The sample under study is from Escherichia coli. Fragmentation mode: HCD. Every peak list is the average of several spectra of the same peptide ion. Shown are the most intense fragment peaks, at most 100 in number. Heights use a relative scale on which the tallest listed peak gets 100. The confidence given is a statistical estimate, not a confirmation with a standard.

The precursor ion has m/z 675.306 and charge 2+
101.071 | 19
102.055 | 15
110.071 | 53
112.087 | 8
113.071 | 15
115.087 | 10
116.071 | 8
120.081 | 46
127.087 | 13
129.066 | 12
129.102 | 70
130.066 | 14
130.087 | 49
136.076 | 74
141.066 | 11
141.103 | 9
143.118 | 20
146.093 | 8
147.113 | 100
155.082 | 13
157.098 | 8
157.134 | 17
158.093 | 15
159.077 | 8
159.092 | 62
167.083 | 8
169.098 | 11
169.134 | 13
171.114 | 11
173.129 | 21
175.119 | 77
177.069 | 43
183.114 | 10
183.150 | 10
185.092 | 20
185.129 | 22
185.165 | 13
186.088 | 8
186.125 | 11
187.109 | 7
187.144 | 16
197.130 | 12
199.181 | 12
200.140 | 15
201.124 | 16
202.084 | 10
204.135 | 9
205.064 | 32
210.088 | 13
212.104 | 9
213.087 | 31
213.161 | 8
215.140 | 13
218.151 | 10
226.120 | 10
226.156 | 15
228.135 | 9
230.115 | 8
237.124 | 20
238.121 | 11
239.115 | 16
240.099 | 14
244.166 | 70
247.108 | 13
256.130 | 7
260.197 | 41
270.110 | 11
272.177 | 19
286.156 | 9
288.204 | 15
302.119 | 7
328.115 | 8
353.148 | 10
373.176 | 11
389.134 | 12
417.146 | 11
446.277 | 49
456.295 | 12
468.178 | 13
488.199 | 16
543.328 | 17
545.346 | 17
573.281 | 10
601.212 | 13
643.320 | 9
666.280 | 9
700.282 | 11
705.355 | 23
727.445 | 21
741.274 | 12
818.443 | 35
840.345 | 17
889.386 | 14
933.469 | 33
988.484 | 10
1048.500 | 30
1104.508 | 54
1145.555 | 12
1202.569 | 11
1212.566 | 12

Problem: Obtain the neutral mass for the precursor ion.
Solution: In daltons, 1348.597, from (m/z − 1.00728) × 2.

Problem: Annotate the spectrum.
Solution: 147.113: y(1); 260.197: y(2); 446.277: y(3); 545.346: y(4); 818.443: y(7); 933.469: y(8); 1048.500: y(9); 1145.555: y(10); 573.281: y(10) 2+; 1202.569: y(11); 205.064: b(2); 302.119: b(3); 417.146: b(4); 129.102: y(1)-H2O; 130.087: y(1)-NH3; 141.066: b(2)-CH4SO; 238.121: b(3)-CH4SO; 353.148: b(4)-CH4SO; 468.178: b(5)-CH4SO; 741.274: b(8)-CH4SO; 840.345: b(9)-CH4SO; 177.069: a(2); 270.110: internal GPD; 328.115: internal PDN(deam); 373.176: internal GSEV; 389.134: internal N(deam)GSE; 601.212: internal PDN(deam)GSE; 102.055: E immonium; 159.092: W immonium

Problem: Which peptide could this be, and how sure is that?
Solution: M(ox)GPDN(deam)GSEVWLK
Chance of being right: 99%